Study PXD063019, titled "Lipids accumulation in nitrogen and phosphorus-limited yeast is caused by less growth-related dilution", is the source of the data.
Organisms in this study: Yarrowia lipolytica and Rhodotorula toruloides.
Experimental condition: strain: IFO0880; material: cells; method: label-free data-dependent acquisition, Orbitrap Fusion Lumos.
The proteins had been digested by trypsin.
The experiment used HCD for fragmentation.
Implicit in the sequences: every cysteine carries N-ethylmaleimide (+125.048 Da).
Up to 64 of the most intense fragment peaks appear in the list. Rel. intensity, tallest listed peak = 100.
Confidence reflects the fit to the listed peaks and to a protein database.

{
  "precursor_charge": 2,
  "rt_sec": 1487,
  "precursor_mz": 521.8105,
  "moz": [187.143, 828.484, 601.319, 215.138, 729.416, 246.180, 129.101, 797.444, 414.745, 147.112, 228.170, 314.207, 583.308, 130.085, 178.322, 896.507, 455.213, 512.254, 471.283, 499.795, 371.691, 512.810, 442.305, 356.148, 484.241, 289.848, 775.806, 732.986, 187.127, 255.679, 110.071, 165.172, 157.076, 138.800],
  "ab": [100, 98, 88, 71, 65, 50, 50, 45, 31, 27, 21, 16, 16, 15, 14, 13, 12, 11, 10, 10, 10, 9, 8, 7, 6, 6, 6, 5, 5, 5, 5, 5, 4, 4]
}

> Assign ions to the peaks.
147.112 is y1, 246.180 is y2, 601.319 is y5, 729.416 is y6, 828.484 is y7, 414.745 is y7 2+, 471.283 is y8 2+, 215.138 is b2, 314.207 is b3, 442.305 is b4, 797.444 is b7, 896.507 is b8, 129.101 is y1-H2O, 130.085 is y1-NH3, 228.170 is y2-H2O, 583.308 is y5-H2O, 187.143 is a2, 512.810 is prec-H2O 2+, 356.148 is int PEE, 455.213 is int PEEV, 484.241 is int KPEE

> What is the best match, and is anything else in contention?
TLVKPEEVK, near certain, 99%

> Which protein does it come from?
5-methyltetrahydropteroyltriglutamate-homocysteine S-methyltransferase (Rt10032_c20g6407, A0A511KPV3, Rhodotorula toruloides), residues 139 to 147; number of other genes with the same peptide: 2.

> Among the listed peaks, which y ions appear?
y1, y2, y5, y6, y7 and y8.

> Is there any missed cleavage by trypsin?
Missed sites: 0.

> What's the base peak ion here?
m/z 187.143 is assigned as a2, that is, the first 2 residues (TL), charge 1+, minus CO.